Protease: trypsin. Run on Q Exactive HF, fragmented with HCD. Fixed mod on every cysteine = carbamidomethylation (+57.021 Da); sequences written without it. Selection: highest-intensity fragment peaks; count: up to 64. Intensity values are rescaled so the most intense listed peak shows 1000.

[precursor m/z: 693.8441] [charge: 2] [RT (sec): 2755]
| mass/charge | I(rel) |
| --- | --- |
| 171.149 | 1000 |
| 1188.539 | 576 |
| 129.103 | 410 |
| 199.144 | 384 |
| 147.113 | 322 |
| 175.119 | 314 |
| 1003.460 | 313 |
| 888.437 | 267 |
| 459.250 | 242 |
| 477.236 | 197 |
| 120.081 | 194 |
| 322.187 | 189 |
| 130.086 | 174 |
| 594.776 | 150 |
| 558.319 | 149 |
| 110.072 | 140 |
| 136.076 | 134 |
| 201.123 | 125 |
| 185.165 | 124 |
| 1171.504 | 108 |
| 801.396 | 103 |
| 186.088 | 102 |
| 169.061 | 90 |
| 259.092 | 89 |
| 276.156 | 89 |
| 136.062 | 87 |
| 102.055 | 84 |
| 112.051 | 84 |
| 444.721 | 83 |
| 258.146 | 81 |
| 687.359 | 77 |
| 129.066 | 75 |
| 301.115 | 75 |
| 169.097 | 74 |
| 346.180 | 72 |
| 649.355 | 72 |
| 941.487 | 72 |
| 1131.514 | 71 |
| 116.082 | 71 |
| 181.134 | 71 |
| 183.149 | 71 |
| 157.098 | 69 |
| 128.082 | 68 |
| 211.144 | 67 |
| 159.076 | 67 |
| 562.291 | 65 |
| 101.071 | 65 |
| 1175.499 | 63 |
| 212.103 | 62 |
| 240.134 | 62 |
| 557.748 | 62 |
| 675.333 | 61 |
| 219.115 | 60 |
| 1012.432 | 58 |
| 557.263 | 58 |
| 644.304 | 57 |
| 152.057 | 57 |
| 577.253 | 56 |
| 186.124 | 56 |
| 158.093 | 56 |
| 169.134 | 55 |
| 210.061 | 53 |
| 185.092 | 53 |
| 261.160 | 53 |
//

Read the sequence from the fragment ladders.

The 2+ precursor at m/z 693.8441 corresponds to a neutral mass of 1385.674 Da.

y-ion ladder, read starting at the C-terminus, from H2O plus a proton (19.018):
y1 175.119: +156.101 = R
y2 322.187: +147.068 = F
y3 459.250: +137.063 = H
y4 558.319: +99.069 = V
y5 687.359: +129.040 = E
y6 801.396: +114.037 = N
y7 888.437: +87.041 = S
y8 1003.460: +115.023 = D
y9 1131.514: +128.054 = Q
y10 1188.539: +57.025 = G
How far from the last y ion to MH+? 198.14 = tentatively V + V

The steps fix <gap 198.14>GQDSNEVHFR, where a mass stands for residues that they leave open.

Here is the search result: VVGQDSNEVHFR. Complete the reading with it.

The gap of 198.14 is VV, calculated 198.137.
Whole peptide: calculated 1385.669 Da, measured 1385.674.

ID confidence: 99%
Assigned peaks: 101.07 is immonium Q, 102.06 is immonium E, 110.07 is immonium H, 120.08 is immonium F, 129.10 is internal-VG-CO, 157.10 is internal-VG, 158.09 is y1-NH3, 171.15 is a2, 175.12 is y1, 181.13 is b2-H2O, 186.09 is internal-GQ, 199.14 is b2, 301.12 is internal-GQD, 322.19 is y2, 444.72 is y7++, 459.25 is y3, 557.26 is y9-H2O++, 557.75 is y9-NH3++, 558.32 is y4, 594.78 is y10++, 644.30 is y11++, 687.36 is y5, 801.40 is y6, 888.44 is y7, 1003.46 is y8, 1131.51 is y9, 1171.50 is y10-NH3, 1188.54 is y10